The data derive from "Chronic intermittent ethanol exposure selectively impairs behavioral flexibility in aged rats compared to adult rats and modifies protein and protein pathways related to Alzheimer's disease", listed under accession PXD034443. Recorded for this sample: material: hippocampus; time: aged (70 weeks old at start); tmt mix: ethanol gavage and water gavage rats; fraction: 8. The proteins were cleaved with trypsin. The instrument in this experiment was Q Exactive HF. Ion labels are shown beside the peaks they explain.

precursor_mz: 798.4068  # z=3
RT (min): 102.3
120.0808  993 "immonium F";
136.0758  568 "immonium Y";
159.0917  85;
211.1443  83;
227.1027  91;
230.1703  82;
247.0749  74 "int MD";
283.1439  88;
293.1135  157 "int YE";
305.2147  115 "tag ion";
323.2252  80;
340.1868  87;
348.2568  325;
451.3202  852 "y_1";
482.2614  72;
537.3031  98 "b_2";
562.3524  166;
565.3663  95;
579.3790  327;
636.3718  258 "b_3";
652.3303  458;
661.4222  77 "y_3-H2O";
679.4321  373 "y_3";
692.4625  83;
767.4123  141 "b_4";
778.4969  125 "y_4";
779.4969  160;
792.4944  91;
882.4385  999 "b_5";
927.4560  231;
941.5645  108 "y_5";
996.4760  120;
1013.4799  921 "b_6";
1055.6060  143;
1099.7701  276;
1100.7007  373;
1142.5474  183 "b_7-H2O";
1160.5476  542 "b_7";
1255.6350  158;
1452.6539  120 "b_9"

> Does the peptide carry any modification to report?
Yes. Modification(s): a TMTpro tag on the N-terminus and a TMTpro tag on K14.

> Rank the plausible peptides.
1. (tmtpro)-TMVMDMFYEYVEVK(tmtpro) (confidence 0.99)

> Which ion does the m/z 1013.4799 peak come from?
Peak at m/z 1013.4799, assigned b_6: the first 6 residues (TMVMDM), charge 1+.